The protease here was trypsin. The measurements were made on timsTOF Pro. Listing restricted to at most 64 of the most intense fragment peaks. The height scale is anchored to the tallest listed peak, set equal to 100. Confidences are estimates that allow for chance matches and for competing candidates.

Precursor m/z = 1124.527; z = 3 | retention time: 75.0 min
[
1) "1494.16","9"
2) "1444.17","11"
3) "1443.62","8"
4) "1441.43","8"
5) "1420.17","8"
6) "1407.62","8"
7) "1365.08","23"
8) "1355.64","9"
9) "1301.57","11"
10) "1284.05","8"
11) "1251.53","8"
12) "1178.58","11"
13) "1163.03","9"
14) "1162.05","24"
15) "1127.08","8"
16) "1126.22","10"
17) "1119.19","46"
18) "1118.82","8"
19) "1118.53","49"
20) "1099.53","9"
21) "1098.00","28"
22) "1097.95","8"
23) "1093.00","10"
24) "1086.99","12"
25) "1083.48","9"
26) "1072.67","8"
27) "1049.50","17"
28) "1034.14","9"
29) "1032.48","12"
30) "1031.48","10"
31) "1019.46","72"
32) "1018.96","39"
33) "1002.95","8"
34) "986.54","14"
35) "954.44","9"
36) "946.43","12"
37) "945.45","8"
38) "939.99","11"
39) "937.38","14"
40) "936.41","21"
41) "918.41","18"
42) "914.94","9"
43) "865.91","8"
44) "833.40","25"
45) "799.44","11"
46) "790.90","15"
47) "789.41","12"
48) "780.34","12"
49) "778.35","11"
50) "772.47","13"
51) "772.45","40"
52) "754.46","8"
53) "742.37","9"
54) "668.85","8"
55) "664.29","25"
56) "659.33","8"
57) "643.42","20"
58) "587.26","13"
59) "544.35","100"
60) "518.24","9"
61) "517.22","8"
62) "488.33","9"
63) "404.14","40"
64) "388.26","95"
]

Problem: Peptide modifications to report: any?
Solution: Yes, namely cyclisation to pyroglutamate on the N-terminus.

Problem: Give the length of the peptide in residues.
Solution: 30 residues in total.

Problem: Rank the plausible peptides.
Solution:
1) [Gln->pyro-Glu]-QYEIFNGTLKPDSTESNEFDSDVEVGVLQK [99%]

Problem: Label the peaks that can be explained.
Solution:
m/z 388.26: y3
m/z 404.14: b3
m/z 517.22: b4
m/z 544.35: y5
m/z 643.42: y6
m/z 659.33: y12-H2O^2
m/z 664.29: b5
m/z 772.45: y7
m/z 778.35: b6
m/z 833.40: y15^2
m/z 918.41: b8-H2O
m/z 936.41: b8
m/z 945.45: b17-H2O^2
m/z 954.44: b17^2
m/z 986.54: y9
m/z 1018.96: b18^2
m/z 1019.46: b18^2 13C
m/z 1031.48: b9-H2O
m/z 1032.48: b9-NH3
m/z 1049.50: b9
m/z 1083.48: b19-H2O^2
m/z 1098.00: y20^2
m/z 1118.53: prec-H2O^3
m/z 1162.05: y21^2
m/z 1365.08: b24^2

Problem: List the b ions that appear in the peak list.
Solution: b3, b4, b5, b6, b8, b9, b17, b18 and b24.

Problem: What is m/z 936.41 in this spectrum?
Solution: The signal at m/z 936.41 corresponds to b8, namely the first 8 residues (QYEIFNGT), charge 1+.

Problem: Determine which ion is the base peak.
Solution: Peak m/z 544.35 -> y5: the last 5 residues (GVLQK), charge 1+.

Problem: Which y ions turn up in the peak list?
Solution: y3, y5, y6, y7, y9, y15, y20 and y21.